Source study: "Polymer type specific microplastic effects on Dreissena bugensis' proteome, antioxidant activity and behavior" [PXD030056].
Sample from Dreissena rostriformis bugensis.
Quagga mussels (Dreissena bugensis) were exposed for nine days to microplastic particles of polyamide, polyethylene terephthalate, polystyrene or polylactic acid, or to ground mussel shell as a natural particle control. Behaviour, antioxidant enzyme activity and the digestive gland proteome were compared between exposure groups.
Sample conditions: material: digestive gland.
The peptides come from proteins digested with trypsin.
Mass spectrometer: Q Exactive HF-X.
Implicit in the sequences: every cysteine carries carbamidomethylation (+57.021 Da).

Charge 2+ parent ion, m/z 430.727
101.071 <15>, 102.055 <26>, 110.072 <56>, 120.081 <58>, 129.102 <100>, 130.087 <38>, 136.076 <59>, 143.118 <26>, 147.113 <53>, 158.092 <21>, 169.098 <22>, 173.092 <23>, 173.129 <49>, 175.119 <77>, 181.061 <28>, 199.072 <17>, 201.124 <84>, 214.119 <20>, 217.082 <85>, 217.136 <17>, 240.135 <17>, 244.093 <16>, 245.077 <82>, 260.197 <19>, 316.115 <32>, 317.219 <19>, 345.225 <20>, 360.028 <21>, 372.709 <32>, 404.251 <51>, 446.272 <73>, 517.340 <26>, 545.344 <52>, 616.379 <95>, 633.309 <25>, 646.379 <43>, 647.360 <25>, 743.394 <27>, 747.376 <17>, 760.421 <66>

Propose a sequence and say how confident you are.
DEAVTGLR (prob. 0.99)

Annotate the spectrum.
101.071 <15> n/a, 102.055 <26> imm E, 110.072 <56> n/a, 120.081 <58> n/a, 129.102 <100> n/a, 130.087 <38> n/a, 136.076 <59> n/a, 143.118 <26> n/a, 147.113 <53> n/a, 158.092 <21> y1-NH3, 169.098 <22> n/a, 173.092 <23> n/a, 173.129 <49> n/a, 175.119 <77> y1, 181.061 <28> n/a, 199.072 <17> n/a, 201.124 <84> n/a, 214.119 <20> n/a, 217.082 <85> a2, 217.136 <17> n/a, 240.135 <17> n/a, 244.093 <16> n/a, 245.077 <82> b2, 260.197 <19> n/a, 316.115 <32> b3, 317.219 <19> n/a, 345.225 <20> y3, 360.028 <21> n/a, 372.709 <32> n/a, 404.251 <51> n/a, 446.272 <73> y4, 517.340 <26> n/a, 545.344 <52> y5, 616.379 <95> y6, 633.309 <25> n/a, 646.379 <43> n/a, 647.360 <25> n/a, 743.394 <27> n/a, 747.376 <17> n/a, 760.421 <66> n/a

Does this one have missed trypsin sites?
None.

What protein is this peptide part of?
Uncharacterized protein (DPMN_186676, A0A9D4I6R0, Dreissena polymorpha), residues 771 to 778.